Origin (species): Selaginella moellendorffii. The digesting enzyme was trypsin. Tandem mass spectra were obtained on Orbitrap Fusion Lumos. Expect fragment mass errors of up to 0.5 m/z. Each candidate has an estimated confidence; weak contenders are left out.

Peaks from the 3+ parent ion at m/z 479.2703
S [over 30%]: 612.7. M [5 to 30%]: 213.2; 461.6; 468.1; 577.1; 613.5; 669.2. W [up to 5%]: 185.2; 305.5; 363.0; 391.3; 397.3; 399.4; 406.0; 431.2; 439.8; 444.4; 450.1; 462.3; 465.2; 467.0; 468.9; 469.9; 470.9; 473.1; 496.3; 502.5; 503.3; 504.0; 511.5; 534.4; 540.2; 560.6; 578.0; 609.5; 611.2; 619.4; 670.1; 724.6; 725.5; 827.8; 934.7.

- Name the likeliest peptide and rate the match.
  VLAFAPLDPEHVK (0.99)

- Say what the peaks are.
  a2: 185.2
b2: 213.2
y5 2+: 305.5
y8 2+: 468.1
y9 2+: 503.3
y10 2+: 577.1
y5: 609.5
y11 2+: 612.7
y12 2+: 669.2
y6: 724.6
y6 isotope: 725.5